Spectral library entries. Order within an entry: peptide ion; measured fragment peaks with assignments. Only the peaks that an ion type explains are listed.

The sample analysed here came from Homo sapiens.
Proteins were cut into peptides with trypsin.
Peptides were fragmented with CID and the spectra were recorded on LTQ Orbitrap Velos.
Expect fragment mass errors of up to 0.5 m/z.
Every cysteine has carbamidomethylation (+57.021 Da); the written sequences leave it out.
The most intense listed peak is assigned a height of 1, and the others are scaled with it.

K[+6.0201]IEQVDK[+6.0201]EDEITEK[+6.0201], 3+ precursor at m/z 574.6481
mz = 383.4, height = 0.076, ion = y3;
mz = 492.0, height = 0.078, ion = b8++;
mz = 496.2, height = 0.097, ion = y4;
mz = 502.5, height = 0.407, ion = y8++;
mz = 549.5, height = 0.116, ion = b9++;
mz = 568.8, height = 0.524, ion = parent-H2O+++;
mz = 625.5, height = 0.109, ion = y5;
mz = 702.6, height = 0.076, ion = b6-NH3;
mz = 719.6, height = 0.131, ion = b6;
mz = 729.1, height = 0.199, ion = y12-H2O++;
mz = 738.2, height = 0.520, ion = y12++;
mz = 740.5, height = 0.136, ion = y6;
mz = 785.8, height = 0.131, ion = b13++ or y13-H2O++;
mz = 794.7, height = 1.000, ion = y13++;
mz = 869.6, height = 0.129, ion = y7
Probability correct: 99%

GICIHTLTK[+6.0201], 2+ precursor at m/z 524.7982
mz = 331.3, height = 0.089, ion = b3;
mz = 440.0, height = 0.486, ion = y7++;
mz = 468.5, height = 0.118, ion = y4;
mz = 516.0, height = 1.000, ion = parent-H2O++;
mz = 581.3, height = 0.071, ion = b5;
mz = 605.5, height = 0.156, ion = y5;
mz = 718.6, height = 0.170, ion = y6;
mz = 719.7, height = 0.102, ion = y6 iso1;
mz = 878.6, height = 0.204, ion = y7;
mz = 879.6, height = 0.069, ion = y7 iso1
Probability correct: 98%

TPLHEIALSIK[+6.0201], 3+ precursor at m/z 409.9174
mz = 171.3, height = 0.034, ion = a2;
mz = 199.2, height = 0.029, ion = b2;
mz = 249.3, height = 0.101, ion = y2-NH3;
mz = 290.0, height = 0.061, ion = b5++;
mz = 346.4, height = 0.117, ion = b6++;
mz = 353.4, height = 0.104, ion = y3;
mz = 376.5, height = 0.852, ion = y10+++;
mz = 404.1, height = 0.299, ion = parent-H2O+++;
mz = 459.0, height = 0.103, ion = y8++;
mz = 466.5, height = 0.128, ion = y4;
mz = 515.5, height = 0.545, ion = y9++;
mz = 537.5, height = 0.248, ion = y5;
mz = 564.0, height = 1.000, ion = y10++;
mz = 578.4, height = 0.047, ion = b5;
mz = 650.6, height = 0.041, ion = y6;
mz = 779.7, height = 0.028, ion = y7
Probability correct: 99%